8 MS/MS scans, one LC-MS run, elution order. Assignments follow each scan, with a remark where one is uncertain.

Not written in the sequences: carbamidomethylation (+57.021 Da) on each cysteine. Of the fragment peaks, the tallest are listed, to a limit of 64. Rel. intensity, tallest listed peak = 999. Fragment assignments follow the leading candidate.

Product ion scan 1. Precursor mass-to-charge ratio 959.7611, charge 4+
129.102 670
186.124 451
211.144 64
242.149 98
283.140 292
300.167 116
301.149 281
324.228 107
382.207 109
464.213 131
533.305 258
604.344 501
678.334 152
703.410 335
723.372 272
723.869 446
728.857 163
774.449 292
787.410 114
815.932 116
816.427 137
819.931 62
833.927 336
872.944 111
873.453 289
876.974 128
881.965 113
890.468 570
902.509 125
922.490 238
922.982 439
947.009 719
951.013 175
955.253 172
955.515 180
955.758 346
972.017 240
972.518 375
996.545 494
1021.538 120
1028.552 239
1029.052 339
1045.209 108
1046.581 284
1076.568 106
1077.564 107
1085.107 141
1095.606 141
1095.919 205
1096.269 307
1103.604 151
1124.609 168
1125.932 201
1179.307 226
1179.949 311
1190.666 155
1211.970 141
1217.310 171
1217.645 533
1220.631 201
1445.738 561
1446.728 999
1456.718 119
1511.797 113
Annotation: 533.305 -> y5 | 604.344 -> y6 | 703.410 -> y7 | 774.449 -> y8 | 902.509 -> y9 | 1076.568 -> y11 | 1220.631 -> y13 | 1445.738 -> y15 | 723.372 -> y15++ | 787.410 -> y16++ | 815.932 -> y17++ | 873.453 -> y18++ | 922.982 -> y19++ | 972.518 -> y20++ | 1029.052 -> y21++ | 1190.666 -> y24++ | 1095.919 -> y32+++ | 1179.307 -> y34+++ | 1217.645 -> y35+++ | 186.124 -> b2 | 301.149 -> b3 | 464.213 -> b4 | 678.334 -> b12++ | 1456.718 -> b13 | 728.857 -> b13++ | 833.927 -> b15++ | 890.468 -> b16++ | 947.009 -> b17++ | 996.545 -> b18++ | 1103.604 -> b20++ | 1021.538 -> b29+++ | 1045.209 -> b30+++ | 283.140 -> b3-H2O | 881.965 -> b16-NH3++ | 955.253 -> prec-H2O++++ | 955.515 -> prec-NH3++++ | 211.144 -> int(PL) | 242.149 -> int(AVA) | 324.228 -> int(PLL) | 723.869 -> y15++ iso1 | 816.427 -> y17++ iso1 | 955.758 -> prec-NH3++++ iso1 | 1077.564 -> y11 iso1
Peptide candidates:
1) GKDYSFSSVRVETPLLLVVN(deam)GKPQGSSSQAVATVASR (confident)
From protein: Tetratricopeptide repeat protein 5 (TTC5, Q8N0Z6) | Location: 400-436 | Measured neutral mass: 3835.015 Da

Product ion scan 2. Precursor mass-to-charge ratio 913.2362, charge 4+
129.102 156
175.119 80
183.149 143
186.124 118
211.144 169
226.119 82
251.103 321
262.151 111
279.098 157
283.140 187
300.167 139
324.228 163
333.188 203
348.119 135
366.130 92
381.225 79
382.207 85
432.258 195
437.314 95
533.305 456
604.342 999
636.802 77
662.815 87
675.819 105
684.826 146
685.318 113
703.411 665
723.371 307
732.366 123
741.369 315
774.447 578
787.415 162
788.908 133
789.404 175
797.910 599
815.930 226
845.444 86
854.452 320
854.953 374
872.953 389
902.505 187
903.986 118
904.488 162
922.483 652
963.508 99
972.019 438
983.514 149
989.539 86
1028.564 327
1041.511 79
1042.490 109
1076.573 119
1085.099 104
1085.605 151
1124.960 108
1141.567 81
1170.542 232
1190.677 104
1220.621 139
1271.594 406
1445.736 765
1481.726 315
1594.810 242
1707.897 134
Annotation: 175.119 -> y1 | 262.151 -> y2 | 333.188 -> y3 | 432.258 -> y4 | 533.305 -> y5 | 604.342 -> y6 | 703.411 -> y7 | 774.447 -> y8 | 902.505 -> y9 | 989.539 -> y10 | 1076.573 -> y11 | 1220.621 -> y13 | 1445.736 -> y15 | 723.371 -> y15++ | 787.415 -> y16++ | 815.930 -> y17++ | 872.953 -> y18++ | 922.483 -> y19++ | 972.019 -> y20++ | 1028.564 -> y21++ | 1085.099 -> y22++ | 279.098 -> b2 | 366.130 -> b3 | 1170.542 -> b10 | 1271.594 -> b11 | 684.826 -> b12++ | 1481.726 -> b13 | 741.369 -> b13++ | 1594.810 -> b14 | 797.910 -> b14++ | 1707.897 -> b15 | 854.452 -> b15++ | 903.986 -> b16++ | 963.508 -> y20-NH3++ | 348.119 -> b3-H2O | 675.819 -> b12-H2O++ | 732.366 -> b13-H2O++ | 788.908 -> b14-H2O++ | 789.404 -> b14-NH3++ | 845.444 -> b15-H2O++ | 251.103 -> a2 | 183.149 -> int(PL-CO) | 186.124 -> int(GK) | 211.144 -> int(PL) | 226.119 -> int(PQ) | 283.140 -> int(PQG) | 300.167 -> int(NGK) | 324.228 -> int(PLL) | 437.314 -> int(PLLL) | 854.953 -> b15++ iso1 | 904.488 -> b16++ iso1 | 1085.605 -> y22++ iso1
Peptide candidates:
1) DYSFSSVRVETPLLLVVNGKPQGSSSQAVATVASR (confident)
From protein: Tetratricopeptide repeat protein 5 (TTC5, Q8N0Z6) | Location: 402-436 | Measured neutral mass: 3648.916 Da

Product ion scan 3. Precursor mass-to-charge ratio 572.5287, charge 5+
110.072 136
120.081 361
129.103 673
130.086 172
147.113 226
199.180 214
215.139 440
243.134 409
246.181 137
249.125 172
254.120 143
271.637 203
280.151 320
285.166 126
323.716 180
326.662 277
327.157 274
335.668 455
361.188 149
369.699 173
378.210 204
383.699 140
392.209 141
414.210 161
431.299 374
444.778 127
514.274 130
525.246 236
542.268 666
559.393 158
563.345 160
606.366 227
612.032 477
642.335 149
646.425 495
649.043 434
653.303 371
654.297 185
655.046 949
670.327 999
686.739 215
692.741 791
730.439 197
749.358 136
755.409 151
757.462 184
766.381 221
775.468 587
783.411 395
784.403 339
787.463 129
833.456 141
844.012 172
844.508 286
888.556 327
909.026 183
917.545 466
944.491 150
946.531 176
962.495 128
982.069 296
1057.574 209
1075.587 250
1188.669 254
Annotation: 147.113 -> y1 | 246.181 -> y2 | 431.299 -> y4 | 559.393 -> y5 | 646.425 -> y6 | 323.716 -> y6++ | 775.468 -> y7 | 888.556 -> y8 | 444.778 -> y8++ | 787.463 -> y14++ | 844.012 -> y15++ | 917.545 -> y16++ | 612.032 -> y16+++ | 982.069 -> y17++ | 655.046 -> y17+++ | 692.741 -> y18+++ | 730.439 -> y19+++ | 285.166 -> b2 | 414.210 -> b3 | 542.268 -> b4 | 271.637 -> b4++ | 670.327 -> b5 | 335.668 -> b5++ | 783.411 -> b6 | 392.209 -> b6++ | 129.103 -> y1-H2O | 130.086 -> y1-NH3 | 757.462 -> y7-H2O | 909.026 -> y16-NH3++ | 525.246 -> b4-NH3 | 653.303 -> b5-NH3 | 326.662 -> b5-H2O++ | 327.157 -> b5-NH3++ | 766.381 -> b6-NH3 | 383.699 -> b6-NH3++ | 514.274 -> a4 | 642.335 -> a5 | 215.139 -> int(LT) | 243.134 -> int(LE) | 120.081 -> Imm-F | 844.508 -> y15++ iso1
Peptide candidates:
1) QREQQLLEFLDRLTSLLESKGKVK (confident)
From protein: Tetratricopeptide repeat protein 5 (TTC5, Q8N0Z6) | Location: 262-285 | Measured neutral mass: 2857.607 Da

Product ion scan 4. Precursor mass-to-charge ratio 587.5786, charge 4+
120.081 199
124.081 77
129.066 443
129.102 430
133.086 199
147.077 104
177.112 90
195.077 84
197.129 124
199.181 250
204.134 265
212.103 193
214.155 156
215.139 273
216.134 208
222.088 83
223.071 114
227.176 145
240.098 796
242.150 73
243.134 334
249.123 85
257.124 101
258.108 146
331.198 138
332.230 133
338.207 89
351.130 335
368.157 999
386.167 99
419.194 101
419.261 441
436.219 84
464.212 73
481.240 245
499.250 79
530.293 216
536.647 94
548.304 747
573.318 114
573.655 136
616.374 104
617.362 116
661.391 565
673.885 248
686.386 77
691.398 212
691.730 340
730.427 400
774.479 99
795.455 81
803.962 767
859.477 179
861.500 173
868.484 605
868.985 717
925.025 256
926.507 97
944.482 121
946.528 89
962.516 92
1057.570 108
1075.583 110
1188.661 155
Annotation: 204.134 -> y2 | 332.230 -> y3 | 419.261 -> y4 | 548.304 -> y5 | 661.391 -> y6 | 331.198 -> y6++ | 774.479 -> y7 | 861.500 -> y8 | 616.374 -> y11++ | 673.885 -> y12++ | 730.427 -> y13++ | 803.962 -> y14++ | 868.484 -> y15++ | 925.025 -> y16++ | 258.108 -> b2 | 386.167 -> b3 | 499.250 -> b4 | 129.102 -> y1-H2O | 530.293 -> y5-H2O | 795.455 -> y14-NH3++ | 859.477 -> y15-H2O++ | 240.098 -> b2-H2O | 368.157 -> b3-H2O | 481.240 -> b4-H2O | 197.129 -> int(LT-H2O) | 199.181 -> int(LL-CO) | 214.155 -> int(QL-CO) | 215.139 -> int(LT) | 216.134 -> int(SK) | 227.176 -> int(LL) | 242.150 -> int(QL) | 243.134 -> int(LE) | 257.124 -> int(QQ) | 120.081 -> Imm-F | 868.985 -> y15++ iso1
Peptide candidates:
1) EQQLLEFLDRLTSLLESKGK (confident)
From protein: Tetratricopeptide repeat protein 5 (TTC5, Q8N0Z6) | Location: 264-283 | Measured neutral mass: 2346.285 Da

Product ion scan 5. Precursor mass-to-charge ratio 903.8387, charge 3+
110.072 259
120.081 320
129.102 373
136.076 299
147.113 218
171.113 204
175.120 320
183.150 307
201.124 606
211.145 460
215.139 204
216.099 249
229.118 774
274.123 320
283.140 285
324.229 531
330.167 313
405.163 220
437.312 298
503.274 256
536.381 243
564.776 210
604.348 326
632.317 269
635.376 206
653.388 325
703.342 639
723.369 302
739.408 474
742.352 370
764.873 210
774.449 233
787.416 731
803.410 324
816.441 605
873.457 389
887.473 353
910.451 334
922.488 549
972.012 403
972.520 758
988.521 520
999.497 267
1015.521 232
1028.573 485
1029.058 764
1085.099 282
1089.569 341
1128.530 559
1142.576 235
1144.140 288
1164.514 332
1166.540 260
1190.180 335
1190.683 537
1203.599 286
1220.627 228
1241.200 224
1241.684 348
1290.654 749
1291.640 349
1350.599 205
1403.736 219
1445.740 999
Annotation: 175.120 -> y1 | 604.348 -> y6 | 774.449 -> y8 | 1220.627 -> y13 | 1445.740 -> y15 | 723.369 -> y15++ | 787.416 -> y16++ | 922.488 -> y19++ | 972.012 -> y20++ | 1028.573 -> y21++ | 1085.099 -> y22++ | 1190.180 -> y24++ | 229.118 -> b2 | 330.167 -> b3 | 653.388 -> b6 | 972.520 -> y10-NH3 | 1203.599 -> y13-NH3 | 635.376 -> b6-H2O | 201.124 -> a2 | 283.140 -> int(PQG) | 324.229 -> int(PLL) | 437.312 -> int(PLLL) | 536.381 -> int(PLLLV) | 1190.683 -> y24++ iso1
Peptide candidates:
1) VETPLLLVVNGKPQGSSSQAVATVASR picked at isotope +1 (fairly confident)
From protein: Tetratricopeptide repeat protein 5 (TTC5, Q8N0Z6) | Location: 410-436 | Measured neutral mass: 2708.494 Da (M+1 peak)

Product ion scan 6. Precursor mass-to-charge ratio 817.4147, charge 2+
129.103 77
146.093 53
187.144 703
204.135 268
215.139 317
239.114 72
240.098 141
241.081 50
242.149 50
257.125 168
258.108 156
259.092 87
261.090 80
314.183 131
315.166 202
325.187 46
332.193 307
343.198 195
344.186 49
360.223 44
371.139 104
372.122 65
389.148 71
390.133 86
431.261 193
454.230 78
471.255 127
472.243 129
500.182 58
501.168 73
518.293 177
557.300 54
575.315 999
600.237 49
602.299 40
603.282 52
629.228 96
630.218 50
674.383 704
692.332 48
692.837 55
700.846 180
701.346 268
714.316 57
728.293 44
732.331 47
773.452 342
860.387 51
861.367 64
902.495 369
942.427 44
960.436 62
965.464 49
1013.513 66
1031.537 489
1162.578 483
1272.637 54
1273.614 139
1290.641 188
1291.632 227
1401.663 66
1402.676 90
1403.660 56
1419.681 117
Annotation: 204.135 -> y2 | 332.193 -> y3 | 431.261 -> y4 | 518.293 -> y5 | 575.315 -> y6 | 674.383 -> y7 | 773.452 -> y8 | 902.495 -> y9 | 1031.537 -> y10 | 1162.578 -> y11 | 1291.632 -> y12 | 1419.681 -> y13 | 215.139 -> b2 | 343.198 -> b3 | 472.243 -> b4 | 603.282 -> b5 | 732.331 -> b6 | 861.367 -> b7 | 960.436 -> b8 | 129.103 -> y1-H2O | 314.183 -> y3-H2O | 315.166 -> y3-NH3 | 557.300 -> y6-H2O | 1273.614 -> y12-H2O | 1401.663 -> y13-H2O | 325.187 -> b3-H2O | 454.230 -> b4-H2O | 714.316 -> b6-H2O | 942.427 -> b8-H2O | 187.144 -> a2 | 241.081 -> int(EE-H2O) | 242.149 -> int(LQ) | 258.108 -> int(QQ(deam)) | 259.092 -> int(EE) | 261.090 -> int(Q(deam)M) | 372.122 -> int(Q(deam)ME-H2O) | 389.148 -> int(QQ(deam)M) | 390.133 -> int(Q(deam)ME) | 1402.676 -> y13-H2O iso1
Peptide candidates:
1) TLQQ(deam)MEEVVGSVQGK (tentative)
2) TLQQMEEVVGSVQGK picked at isotope +1 (doubtful)
3) TLQ(deam)QMEEVVGSVQGK (doubtful)
From protein: Tetratricopeptide repeat protein 5 (TTC5, Q8N0Z6) | Location: 53-67 | Measured neutral mass: 1632.815 Da

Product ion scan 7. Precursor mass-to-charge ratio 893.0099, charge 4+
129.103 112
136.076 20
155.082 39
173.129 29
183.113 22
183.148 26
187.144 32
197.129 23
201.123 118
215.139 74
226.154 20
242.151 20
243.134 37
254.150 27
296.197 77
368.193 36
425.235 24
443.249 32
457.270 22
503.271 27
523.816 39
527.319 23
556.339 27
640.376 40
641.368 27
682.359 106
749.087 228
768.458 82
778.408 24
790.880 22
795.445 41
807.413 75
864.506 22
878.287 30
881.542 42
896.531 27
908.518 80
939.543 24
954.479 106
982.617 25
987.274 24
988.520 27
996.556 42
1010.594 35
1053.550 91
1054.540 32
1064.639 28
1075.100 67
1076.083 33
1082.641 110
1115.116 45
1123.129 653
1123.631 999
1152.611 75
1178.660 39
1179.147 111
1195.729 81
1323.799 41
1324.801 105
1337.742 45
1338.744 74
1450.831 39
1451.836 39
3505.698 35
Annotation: 807.413 -> y7 | 954.479 -> y8 | 1053.550 -> y9 | 1152.611 -> y10 | 1337.742 -> y12 | 1450.831 -> y13 | 939.543 -> y18++ | 996.556 -> y19++ | 1123.129 -> y22++ | 749.087 -> y22+++ | 201.123 -> b2 | 443.249 -> b4 | 556.339 -> b5 | 1082.641 -> b10 | 1195.729 -> b11 | 1323.799 -> b12 | 129.103 -> y1-H2O | 1178.660 -> y23-NH3++ | 183.113 -> b2-H2O | 296.197 -> b3-H2O | 425.235 -> b4-H2O | 1064.639 -> b10-H2O | 173.129 -> a2 | 155.082 -> int(PG) | 187.144 -> int(TL-CO) | 197.129 -> int(TL-H2O) | 215.139 -> int(TL) | 226.154 -> int(KP) | 242.151 -> int(LQ) | 243.134 -> int(LE) | 254.150 -> int(PGV) | 368.193 -> int(PGVN) | 457.270 -> int(TLEL) | 1123.631 -> y22++ iso1 | 1324.801 -> b12 iso1 | 1338.744 -> y12 iso1 | 1451.836 -> y13 iso1
Peptide candidates:
1) VTLELKPLSTLQPGVNSGAVILGKVVFSLTTEEK picked at isotope +1 (leaning)
2) VTLELKPLSTLQPGVN(deam)SGAVILGKVVFSLTTEEK (doubtful)
Either deamidation, or the instrument picked a heavier isotope.
From protein: Tetratricopeptide repeat protein 5 (TTC5, Q8N0Z6) | Location: 317-350 | Measured neutral mass: 3568.010 Da (M+1 peak)

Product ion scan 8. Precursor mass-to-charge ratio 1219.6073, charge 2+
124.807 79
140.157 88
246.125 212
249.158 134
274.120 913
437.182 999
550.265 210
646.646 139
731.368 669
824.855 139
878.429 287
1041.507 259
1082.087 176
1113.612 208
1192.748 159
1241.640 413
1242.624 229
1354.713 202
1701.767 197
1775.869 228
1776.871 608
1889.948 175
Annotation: 731.368 -> y7 | 878.429 -> y8 | 1041.507 -> y9 | 1241.640 -> y11 | 1354.713 -> y12 | 1775.869 -> y16 | 274.120 -> b2 | 437.182 -> b3 | 550.265 -> b4 | 1776.871 -> b15-H2O | 246.125 -> a2
Peptide candidates:
1) SWYILGNSYLSLYFSTGQNPK (fairly confident)
From protein: Tetratricopeptide repeat protein 5 (TTC5, Q8N0Z6) | Location: 181-201 | Measured neutral mass: 2437.200 Da

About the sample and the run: Organism(s): Homo sapiens. Proteolysis: trypsin. The experiment used HCD for fragmentation.